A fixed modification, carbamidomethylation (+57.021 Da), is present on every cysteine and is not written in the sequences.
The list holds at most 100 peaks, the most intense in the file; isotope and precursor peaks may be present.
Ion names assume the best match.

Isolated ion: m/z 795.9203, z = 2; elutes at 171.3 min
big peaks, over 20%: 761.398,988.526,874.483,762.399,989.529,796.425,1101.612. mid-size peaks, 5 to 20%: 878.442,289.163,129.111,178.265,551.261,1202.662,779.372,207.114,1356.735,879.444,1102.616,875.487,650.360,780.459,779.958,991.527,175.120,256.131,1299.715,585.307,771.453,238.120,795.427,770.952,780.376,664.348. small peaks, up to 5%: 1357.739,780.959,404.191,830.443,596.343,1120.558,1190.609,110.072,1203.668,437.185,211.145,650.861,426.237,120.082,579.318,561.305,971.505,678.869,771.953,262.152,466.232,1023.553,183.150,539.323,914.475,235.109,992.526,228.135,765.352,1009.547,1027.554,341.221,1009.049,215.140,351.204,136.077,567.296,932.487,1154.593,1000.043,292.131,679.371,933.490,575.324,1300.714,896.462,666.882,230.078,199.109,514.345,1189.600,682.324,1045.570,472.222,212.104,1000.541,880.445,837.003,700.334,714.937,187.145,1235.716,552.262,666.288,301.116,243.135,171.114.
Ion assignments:
175.12 → y1 +R
289.16 → y3 +GG
404.19 → y4 +D
551.26 → y5 +F
664.35 → y6 +I
761.40 → y7 +P
874.48 → y8 +L
988.53 → y9 +N
1101.61 → y10 +L
1202.66 → y11 +T
1299.72 → y12 +P
650.36 → y12++
1356.74 → y13 +G
678.87 → y13++
235.11 → b2 +SF
292.13 → b3 +G
830.44 → b8
971.51 → y9-NH3
472.22 → b5-H2O
585.31 → b6-H2O
700.33 → b7-NH3
1023.55 → b10-NH3
207.11 → a2
171.11 → internal PT-CO
183.15 → internal LP-CO
187.15 → internal TL-CO
199.11 → internal PT
211.15 → internal LP
215.14 → internal TL
228.14 → internal LN
230.08 → internal DGG
238.12 → internal GPT-H2O
256.13 → internal GPT
341.22 → internal LNL
426.24 → internal PTLN
539.32 → internal PTLNL
120.08 → Imm-F
552.26 → y5 isotope
650.86 → y12++ isotope
679.37 → y13++ isotope
762.40 → y7 isotope
875.49 → y8 isotope
989.53 → y9 isotope
1102.62 → y10 isotope
1203.67 → y11 isotope
1300.71 → y12 isotope
1357.74 → y13 isotope
Proposed peptide: SFGPTLNLPIFDGGR
Probability correct: 99%
Modified residues: none
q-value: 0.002
Species: Rhizobium etli
Peptide ends: one end was not made by the enzyme

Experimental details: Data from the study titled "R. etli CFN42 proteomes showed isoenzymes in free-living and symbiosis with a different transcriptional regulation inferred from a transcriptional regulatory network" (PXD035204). Origin (species): Rhizobium etli CFN 42. The sample: strain: CFN42; material: bacteroids from root nodules; setting: symbiosis with Phaseolus vulgaris; time: 18 days post-inoculation. Protein cleavage by trypsin. Fragmentation: HCD; instrument: LTQ.